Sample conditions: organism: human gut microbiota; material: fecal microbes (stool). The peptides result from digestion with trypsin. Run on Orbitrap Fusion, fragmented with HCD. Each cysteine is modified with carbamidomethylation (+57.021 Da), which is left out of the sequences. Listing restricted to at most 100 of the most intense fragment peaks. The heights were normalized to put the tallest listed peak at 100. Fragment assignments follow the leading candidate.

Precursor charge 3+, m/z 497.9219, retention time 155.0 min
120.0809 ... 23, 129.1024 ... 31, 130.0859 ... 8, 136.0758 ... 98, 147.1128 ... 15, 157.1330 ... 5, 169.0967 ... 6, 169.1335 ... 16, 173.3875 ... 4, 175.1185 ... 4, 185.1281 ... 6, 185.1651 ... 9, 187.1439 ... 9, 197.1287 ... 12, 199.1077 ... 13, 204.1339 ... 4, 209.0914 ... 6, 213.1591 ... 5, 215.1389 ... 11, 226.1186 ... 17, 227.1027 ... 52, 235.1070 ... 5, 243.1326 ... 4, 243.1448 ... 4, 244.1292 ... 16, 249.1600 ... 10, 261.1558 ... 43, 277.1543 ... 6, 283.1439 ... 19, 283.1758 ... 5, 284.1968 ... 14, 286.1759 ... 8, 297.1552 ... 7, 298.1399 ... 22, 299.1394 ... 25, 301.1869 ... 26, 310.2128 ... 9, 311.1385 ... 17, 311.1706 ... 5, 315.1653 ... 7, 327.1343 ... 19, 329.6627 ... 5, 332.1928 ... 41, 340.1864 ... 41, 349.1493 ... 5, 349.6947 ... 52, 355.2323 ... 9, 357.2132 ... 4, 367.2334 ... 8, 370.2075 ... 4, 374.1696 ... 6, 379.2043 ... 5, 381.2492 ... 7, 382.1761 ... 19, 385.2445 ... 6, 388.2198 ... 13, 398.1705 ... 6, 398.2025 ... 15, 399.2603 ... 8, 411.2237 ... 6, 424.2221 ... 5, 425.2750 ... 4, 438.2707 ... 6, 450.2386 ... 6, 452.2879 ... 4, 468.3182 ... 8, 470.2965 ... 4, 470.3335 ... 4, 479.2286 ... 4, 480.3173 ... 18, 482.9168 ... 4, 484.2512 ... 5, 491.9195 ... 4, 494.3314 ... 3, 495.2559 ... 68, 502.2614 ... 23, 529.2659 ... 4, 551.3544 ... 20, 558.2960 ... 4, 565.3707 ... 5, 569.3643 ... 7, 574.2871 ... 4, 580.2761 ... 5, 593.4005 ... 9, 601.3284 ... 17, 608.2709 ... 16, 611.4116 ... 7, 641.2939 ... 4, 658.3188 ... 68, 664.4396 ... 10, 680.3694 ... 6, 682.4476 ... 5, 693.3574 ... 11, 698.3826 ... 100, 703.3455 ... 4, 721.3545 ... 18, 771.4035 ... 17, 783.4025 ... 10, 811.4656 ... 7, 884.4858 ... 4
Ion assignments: 147.1128 y1 +K; 261.1558 y2 +N; 332.1928 y3 +A; 495.2559 y4 +Y; 658.3188 y5 +Y; 329.6627 y5 2+; 771.4035 y6 +L; 884.4858 y7 +L; 311.1385 b2 +FY; 382.1761 b3 +A; 479.2286 b4 +P; 608.2709 b5 +E; 721.3545 b6 +L; 129.1024 y1-H2O; 130.0859 y1-NH3; 243.1448 y2-H2O; 244.1292 y2-NH3; 315.1653 y3-NH3; 641.2939 y5-NH3; 703.3455 b6-H2O; 283.1439 a2; 580.2761 a5; 693.3574 a6; 491.9195 parent-H2O 3+; 298.1399 internal APE; 340.1864 internal PEL; 349.1493 internal YAN; 398.1705 internal YYA; 411.2237 internal APEL; 120.0809 immonium F; 136.0758 immonium Y
Peptide: FYAPELLYYANK (confidence 0.99)
Precursor error: -0.5 ppm | Share of listed intensity explained: 46% | Bonds covered: 10 of 11 | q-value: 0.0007 | Residues whose order the peaks leave open: F1-Y2